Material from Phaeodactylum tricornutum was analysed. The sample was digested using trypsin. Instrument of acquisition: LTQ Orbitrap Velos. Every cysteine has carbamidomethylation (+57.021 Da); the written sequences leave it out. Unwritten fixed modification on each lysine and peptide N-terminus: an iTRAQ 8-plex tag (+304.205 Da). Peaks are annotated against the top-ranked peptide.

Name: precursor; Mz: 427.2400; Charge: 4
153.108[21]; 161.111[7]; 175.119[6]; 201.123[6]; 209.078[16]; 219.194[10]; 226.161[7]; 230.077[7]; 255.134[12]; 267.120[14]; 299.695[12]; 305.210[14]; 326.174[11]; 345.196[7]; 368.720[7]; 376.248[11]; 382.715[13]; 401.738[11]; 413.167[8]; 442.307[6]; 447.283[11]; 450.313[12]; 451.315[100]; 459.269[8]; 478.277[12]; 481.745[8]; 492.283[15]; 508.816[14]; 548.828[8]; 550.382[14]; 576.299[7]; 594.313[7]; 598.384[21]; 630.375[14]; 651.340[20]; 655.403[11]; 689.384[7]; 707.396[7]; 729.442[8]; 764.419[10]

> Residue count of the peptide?
The peptide is 11 residues long.

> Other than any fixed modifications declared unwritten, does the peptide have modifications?
Yes: oxidation on M3.

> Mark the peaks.
201.12 -> int. LS | 226.16 -> y1++ | 299.70 -> y2++ | 305.21 -> whole tag | 376.25 -> b1 | 447.28 -> b2 | 451.32 -> y1 | 594.31 -> b3 | 598.38 -> y2 | 651.34 -> b4 | 655.40 -> y3 | 764.42 -> b5

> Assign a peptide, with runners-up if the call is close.
AAM[+15.9949]GLSEAGFK [confident]

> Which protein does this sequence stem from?
FAD-dependent oxidoreductase 2 FAD-binding domain-containing protein (PTTT1_LOCUS43280, A0A8J9X7J2), residues 45 to 55.

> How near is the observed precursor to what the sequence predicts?
The calculated value is m/z 427.2405, and the resulting error is -1.2 ppm.